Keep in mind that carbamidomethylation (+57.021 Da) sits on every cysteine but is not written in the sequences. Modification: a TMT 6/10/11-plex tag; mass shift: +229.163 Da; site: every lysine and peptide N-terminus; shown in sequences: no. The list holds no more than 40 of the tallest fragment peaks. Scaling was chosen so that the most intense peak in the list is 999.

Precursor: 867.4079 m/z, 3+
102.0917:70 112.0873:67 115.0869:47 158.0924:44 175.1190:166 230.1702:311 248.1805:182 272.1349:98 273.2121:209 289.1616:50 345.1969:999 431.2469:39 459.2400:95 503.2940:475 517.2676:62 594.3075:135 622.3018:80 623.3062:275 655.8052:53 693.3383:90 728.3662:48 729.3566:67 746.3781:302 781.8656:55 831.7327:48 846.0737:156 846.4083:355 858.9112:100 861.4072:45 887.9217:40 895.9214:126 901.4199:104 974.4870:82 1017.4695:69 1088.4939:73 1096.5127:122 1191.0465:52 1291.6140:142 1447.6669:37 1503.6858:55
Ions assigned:
y1 +R	175.12
y2 +N	289.16
y4 +TI	503.29
y6 +QD	746.38
y7 +D	861.41
y8 +I	974.49
y11 +STE	1291.61
y13 +PD	1503.69
b1 +N[Deamidated]	345.20
b2 +N	459.24
b3 +Y	622.30
b4 +A	693.34
y1-NH3	158.09
y2-NH3	272.13
y6-H2O	728.37
y6-NH3	729.36
a2	431.25
a3	594.31
p-CH4SO^3+	846.07
R-NH3 immonium	112.09
cleaved tag	230.17
p-CH4SO^3+ M+1	846.41
Peptide matches:
* N[Deamidated]NYATM[Oxidation]RPDSTEIDQDTINR: 0.95
Elemental formula: C103[13C]4H171N30[15N]O42S
Share of listed intensity explained: 69%
Backbone bonds with an ion: 12 of 19
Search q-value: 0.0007
From protein: Collagen alpha-2(VI) chain (Col6a2, Q02788)

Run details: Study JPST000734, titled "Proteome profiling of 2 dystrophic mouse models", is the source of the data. Species: Mus musculus. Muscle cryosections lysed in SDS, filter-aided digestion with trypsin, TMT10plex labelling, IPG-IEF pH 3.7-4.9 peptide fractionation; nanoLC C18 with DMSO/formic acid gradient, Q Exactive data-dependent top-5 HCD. Experimental condition: strain: C57BL/6 background; material: tibialis anterior muscle; health: mixed: healthy and Duchenne muscular dystrophy models; time: 16 weeks of age; multiplexed genotypes: wild type, mdx, mdx52 (3 mice each); fraction: IEF fraction 06. Proteins were cut into peptides with trypsin. The spectra come from Q Exactive, and fragmentation was by HCD.